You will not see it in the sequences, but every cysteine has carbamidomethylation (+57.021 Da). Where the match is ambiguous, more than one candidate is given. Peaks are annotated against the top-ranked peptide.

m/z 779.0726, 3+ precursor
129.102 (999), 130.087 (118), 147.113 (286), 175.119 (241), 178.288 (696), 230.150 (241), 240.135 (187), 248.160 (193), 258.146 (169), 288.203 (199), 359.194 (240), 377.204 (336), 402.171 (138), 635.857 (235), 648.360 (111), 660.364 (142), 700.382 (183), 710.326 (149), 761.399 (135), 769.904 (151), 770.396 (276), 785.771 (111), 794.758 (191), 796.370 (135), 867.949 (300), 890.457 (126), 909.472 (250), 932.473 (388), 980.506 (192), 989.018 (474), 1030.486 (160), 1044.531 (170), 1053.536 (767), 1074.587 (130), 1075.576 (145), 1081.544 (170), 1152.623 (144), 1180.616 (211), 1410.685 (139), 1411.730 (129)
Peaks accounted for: 175.119 = y1 | 660.364 = y11^2 | 867.949 = y15^2 | 932.473 = y16^2 | 989.018 = y17^2 | 1053.536 = y18^2 | 230.150 = b2 | 359.194 = b3 | 980.506 = y17-17^2 | 1044.531 = y18-18^2
Possible identities:
1. TKELETAQDRNLGIQSQFTR	0.90
Mods: none
Calculated mass: 2334.1928 Da
Cleavages seen: 6 of 19
Order not shown by the fragments: T1-K2, T6-D9, R10-T19

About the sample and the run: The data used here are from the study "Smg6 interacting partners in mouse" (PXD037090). Source organism: Mus musculus. Digestion of the proteins employed trypsin. How were the spectra acquired? On LTQ Orbitrap Elite, using HCD.